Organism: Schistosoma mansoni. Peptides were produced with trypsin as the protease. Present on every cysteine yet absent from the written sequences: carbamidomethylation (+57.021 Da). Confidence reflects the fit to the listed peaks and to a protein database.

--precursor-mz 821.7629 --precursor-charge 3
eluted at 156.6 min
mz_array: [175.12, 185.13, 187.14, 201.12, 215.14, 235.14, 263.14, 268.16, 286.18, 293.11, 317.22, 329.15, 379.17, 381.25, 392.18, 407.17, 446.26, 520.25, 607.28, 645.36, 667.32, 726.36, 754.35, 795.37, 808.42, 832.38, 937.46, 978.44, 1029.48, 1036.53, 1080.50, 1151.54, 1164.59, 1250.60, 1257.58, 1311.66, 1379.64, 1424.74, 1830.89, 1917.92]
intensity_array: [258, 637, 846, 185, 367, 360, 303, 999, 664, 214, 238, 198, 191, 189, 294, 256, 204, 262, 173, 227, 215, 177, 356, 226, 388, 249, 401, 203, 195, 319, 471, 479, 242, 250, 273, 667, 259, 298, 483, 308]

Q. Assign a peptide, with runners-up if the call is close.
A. AITIFSPDGHLFQVEYAQEAVK, probability 90%

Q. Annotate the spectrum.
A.
  185.13 b2
  187.14 IT-CO internal
  215.14 IT internal
  268.16 b3-H2O
  286.18 b3
  293.11 EY internal
  317.22 y3
  329.15 AQE internal
  381.25 b4-H2O
  392.18 VEY internal
  407.17 PDGH internal
  446.26 y4
  520.25 PDGHL internal
  645.36 y6
  667.32 PDGHLF internal
  808.42 y7
  937.46 y8
  1036.53 y9
  1164.59 y10
  1311.66 y11
  1424.74 y12
  1830.89 y16
  1917.92 y17

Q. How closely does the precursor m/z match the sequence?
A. Theoretical m/z = 821.7567, thus error = +7.6 ppm.